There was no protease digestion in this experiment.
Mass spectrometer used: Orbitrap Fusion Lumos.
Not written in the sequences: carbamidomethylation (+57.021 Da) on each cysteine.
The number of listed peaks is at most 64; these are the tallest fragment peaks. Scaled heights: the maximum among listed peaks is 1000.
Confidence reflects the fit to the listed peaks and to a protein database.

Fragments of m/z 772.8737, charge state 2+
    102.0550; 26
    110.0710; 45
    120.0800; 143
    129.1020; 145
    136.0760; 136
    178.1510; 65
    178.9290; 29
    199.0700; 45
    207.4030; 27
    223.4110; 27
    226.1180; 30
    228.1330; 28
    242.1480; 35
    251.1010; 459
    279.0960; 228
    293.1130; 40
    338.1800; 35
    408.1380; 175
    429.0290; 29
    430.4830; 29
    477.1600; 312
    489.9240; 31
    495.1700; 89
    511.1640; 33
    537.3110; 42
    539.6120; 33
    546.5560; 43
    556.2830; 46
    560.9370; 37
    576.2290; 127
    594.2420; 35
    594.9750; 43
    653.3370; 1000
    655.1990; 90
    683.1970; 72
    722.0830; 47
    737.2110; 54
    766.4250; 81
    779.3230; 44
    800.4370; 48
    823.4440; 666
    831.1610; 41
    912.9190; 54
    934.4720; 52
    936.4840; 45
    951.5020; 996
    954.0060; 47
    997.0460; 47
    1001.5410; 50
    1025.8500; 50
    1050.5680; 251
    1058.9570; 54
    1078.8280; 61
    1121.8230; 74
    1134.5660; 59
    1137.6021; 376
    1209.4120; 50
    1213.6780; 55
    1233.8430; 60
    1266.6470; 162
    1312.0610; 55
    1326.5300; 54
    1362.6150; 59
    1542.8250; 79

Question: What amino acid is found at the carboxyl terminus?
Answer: Tyrosine, i.e. Y.

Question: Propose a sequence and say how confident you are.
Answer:
1. DYESVQGLPAFRY - 0.99

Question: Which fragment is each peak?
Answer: 102.0550 immonium E, 120.0800 immonium F, 136.0760 immonium Y, 228.1330 VQ internal, 251.1010 a2+, 279.0960 b2+, 293.1130 YE internal, 338.1800 y2+, 408.1380 b3+, 477.1600 b4-H2O+, 495.1700 b4+, 556.2830 y4+, 576.2290 b5-H2O+, 594.2420 b5+, 653.3370 y5+, 766.4250 y6+, 779.3230 b7+, 823.4440 y7+, 934.4720 y8-NH3+, 951.5020 y8+, 1050.5680 y9+, 1137.6021 y10+, 1266.6470 y11+

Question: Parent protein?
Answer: Lysosome membrane protein 2 (SCARB2, Q14108, Homo sapiens), residues 283 to 295.

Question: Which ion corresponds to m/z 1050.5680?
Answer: The annotation at m/z 1050.5680 is y9+, which stands for the last 9 residues (VQGLPAFRY), charge 1+.